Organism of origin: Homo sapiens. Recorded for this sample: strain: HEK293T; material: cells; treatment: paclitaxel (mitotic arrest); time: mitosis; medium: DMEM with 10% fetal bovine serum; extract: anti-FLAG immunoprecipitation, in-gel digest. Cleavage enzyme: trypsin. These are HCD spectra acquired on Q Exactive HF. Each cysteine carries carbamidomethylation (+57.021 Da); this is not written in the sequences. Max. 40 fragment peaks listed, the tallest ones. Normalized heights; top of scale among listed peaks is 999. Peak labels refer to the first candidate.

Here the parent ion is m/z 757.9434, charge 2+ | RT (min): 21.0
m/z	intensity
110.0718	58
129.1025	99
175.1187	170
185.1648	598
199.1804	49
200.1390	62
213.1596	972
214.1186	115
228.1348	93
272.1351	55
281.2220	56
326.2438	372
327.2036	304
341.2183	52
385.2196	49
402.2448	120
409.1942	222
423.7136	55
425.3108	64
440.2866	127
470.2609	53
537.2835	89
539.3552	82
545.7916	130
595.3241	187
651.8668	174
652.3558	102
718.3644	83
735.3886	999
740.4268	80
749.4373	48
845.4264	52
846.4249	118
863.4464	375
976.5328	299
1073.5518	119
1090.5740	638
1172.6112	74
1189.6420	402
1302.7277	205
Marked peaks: {"y1 +R": 175.12, "y2 +D[-18.0106]": 272.14, "y3 +H": 409.19, "y4 +K": 537.28, "y6 +PT": 735.39, "y7 +Q": 863.45, "y8 +L": 976.53, "y9 +N": 1090.57, "y9++": 545.79, "y10 +V": 1189.64, "y10++": 595.32, "y11 +I": 1302.73, "y11++": 651.87, "b2 +LV": 213.16, "b3 +I": 326.24, "b4 +V": 425.31, "b5 +N": 539.36, "y6-NH3": 718.36, "y7-NH3": 846.42, "y7-NH3++": 423.71, "y9-NH3": 1073.55, "y10-NH3": 1172.61, "a2": 185.16, "internal NL-CO": 200.14, "internal VN": 214.12, "internal NL": 228.13, "internal IVN": 327.20, "internal IVNL": 440.29, "imm H": 110.07}
Candidate: LVIVNLQPTKHD[-18.0106]R
Probability: 90%
PTMs: dehydration on D12 | Formula: C68H115N21O18 | Calculated mass: 1513.8729 Da | Error: -0.4 ppm